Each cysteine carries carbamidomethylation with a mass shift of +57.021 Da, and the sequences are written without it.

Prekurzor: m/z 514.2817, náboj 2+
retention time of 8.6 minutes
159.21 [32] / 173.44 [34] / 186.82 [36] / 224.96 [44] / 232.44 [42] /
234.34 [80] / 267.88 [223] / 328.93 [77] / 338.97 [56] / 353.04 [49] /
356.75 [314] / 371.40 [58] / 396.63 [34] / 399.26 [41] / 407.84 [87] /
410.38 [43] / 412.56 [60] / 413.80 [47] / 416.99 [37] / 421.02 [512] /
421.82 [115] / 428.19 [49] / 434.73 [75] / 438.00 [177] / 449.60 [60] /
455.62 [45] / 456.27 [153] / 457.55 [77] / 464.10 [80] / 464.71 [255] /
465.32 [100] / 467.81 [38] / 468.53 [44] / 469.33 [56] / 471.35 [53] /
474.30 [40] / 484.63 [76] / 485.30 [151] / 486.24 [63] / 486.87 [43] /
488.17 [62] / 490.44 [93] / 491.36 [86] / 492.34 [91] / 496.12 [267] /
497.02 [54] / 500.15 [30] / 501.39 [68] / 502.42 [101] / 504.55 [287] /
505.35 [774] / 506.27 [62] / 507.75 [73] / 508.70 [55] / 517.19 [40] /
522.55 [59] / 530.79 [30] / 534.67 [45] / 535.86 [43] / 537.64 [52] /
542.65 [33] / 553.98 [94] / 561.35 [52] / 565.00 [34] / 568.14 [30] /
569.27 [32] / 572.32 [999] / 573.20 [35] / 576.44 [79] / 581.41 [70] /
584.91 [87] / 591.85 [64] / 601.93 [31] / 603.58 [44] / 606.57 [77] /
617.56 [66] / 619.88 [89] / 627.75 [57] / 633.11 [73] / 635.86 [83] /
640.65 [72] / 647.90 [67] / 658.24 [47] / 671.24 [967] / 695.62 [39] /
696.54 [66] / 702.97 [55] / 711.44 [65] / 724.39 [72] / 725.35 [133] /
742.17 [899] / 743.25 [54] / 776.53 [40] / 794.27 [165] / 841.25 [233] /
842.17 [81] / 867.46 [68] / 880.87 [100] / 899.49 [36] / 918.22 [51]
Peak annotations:
m/z 485.30: y4
m/z 572.32: y5
m/z 671.24: y6
m/z 742.17: y7
m/z 841.25: y8
m/z 421.02: y8++
m/z 464.71: y9++
m/z 456.27: b5
m/z 794.27: b8
m/z 267.88: b3-H2O
m/z 505.35: p-H2O++
m/z 486.24: y4 iso1
m/z 573.20: y5 iso1
m/z 743.25: y7 iso1
m/z 842.17: y8 iso1
Proposed sequence: VSVAVSNHSK
Chance of being right: 0.99
Modifications: none
Formula: C43H74N14O15
Calculated monoisotopic mass: 1026.5458 Da
Cleavages seen: 7 of 9
Measured neutral mass: 1026.549 Da
Stretches of unproven order: N7-H8, S9-K10

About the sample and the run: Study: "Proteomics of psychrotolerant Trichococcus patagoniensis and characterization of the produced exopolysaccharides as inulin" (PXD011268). Species sampled: Trichococcus patagoniensis. The study examines cold adaptation in the psychrotolerant bacterium Trichococcus patagoniensis, which grows best at 30 °C but can grow below 0 °C and produces exopolysaccharide in the cold. Proteomes of cells grown at 0 °C and 30 °C were compared in quadruplicate cultures. Each sample was split into 4 gel slices, and the exopolysaccharide was characterised. Sample details: strain: DSM 18806T; material: cells; treatment: growth at 30 °C; extract: French press lysate, in-gel tryptic digest; fraction: gel slice c. The protease here was trypsin. Fragmentation by CID; spectra measured on LTQ Orbitrap. The fragment scans are low resolution (about ±0.5 m/z).